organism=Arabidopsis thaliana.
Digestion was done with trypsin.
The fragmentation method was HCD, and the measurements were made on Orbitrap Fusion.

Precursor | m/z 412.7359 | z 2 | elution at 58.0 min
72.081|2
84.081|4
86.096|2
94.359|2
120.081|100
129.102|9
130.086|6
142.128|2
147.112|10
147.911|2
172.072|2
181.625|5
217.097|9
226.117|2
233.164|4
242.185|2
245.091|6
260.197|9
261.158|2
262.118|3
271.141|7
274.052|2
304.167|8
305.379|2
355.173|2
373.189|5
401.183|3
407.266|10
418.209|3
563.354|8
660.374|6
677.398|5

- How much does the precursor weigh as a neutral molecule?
  The m/z less the proton mass (1.00728), all multiplied by 2, is 823.457 Da.

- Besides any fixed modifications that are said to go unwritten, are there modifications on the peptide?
  No, nothing to report.

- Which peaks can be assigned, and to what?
  y1 +K 147.11, y2 +L 260.20, y3 +F 407.27, y5 +GV 563.35, y6 +N 677.40, b2 +FN 262.12, b4 +GV 418.21, y1-H2O 129.10, y1-NH3 130.09, y2-H2O 242.19, y6-NH3 660.37, b2-NH3 245.09, b4-NH3 401.18, int NG 172.07, int FL-CO 233.16, int FL 261.16, int NGV 271.14, int GVF 304.17, V immonium 72.08, K-NH3 immonium 84.08, L/I immonium 86.10, F immonium 120.08

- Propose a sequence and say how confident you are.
  FNGVFLK
Probability: 99%

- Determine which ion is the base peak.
  That peak, m/z 120.081, is F immonium: the immonium ion of phenylalanine.